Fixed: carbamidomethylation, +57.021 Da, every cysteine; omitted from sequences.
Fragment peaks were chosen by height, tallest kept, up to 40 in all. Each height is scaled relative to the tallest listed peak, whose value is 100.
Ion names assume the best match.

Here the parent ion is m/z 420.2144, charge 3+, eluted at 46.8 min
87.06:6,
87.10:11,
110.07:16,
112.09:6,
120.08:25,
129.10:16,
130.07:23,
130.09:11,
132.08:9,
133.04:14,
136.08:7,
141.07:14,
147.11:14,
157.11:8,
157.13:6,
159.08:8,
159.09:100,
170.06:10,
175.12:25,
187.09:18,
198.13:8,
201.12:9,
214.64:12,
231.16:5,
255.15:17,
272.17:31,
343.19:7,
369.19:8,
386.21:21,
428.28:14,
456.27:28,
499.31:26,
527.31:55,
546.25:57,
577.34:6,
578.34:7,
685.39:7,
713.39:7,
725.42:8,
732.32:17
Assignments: 175.12 = y1, 272.17 = y2, 386.21 = y3, 546.25 = y4, 732.32 = y5, 343.19 = b2, 456.27 = b3, 527.31 = b4, 713.39 = b5, 157.11 = y1-H2O, 255.15 = y2-NH3, 369.19 = y3-NH3, 428.28 = a3, 499.31 = a4, 685.39 = a5, 87.06 = immonium N, 112.09 = immonium R-NH3, 133.04 = immonium C(cam), 159.09 = immonium W
Peptide: RWLAWCNPR
Certainty: 0.99
Other possibilities: n/a
Mods: only the fixed ones
Calculated mass: 1257.6189 Da
Share of listed intensity explained: 65%
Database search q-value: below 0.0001
Species: Myxococcus xanthus
Residues whose order the peaks leave open: R1-W2

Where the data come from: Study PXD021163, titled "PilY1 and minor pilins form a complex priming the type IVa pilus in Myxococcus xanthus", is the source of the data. This sample is of Myxococcus xanthus DK 1622 origin. Proteins were digested with trypsin. The instrument in this experiment was Q Exactive.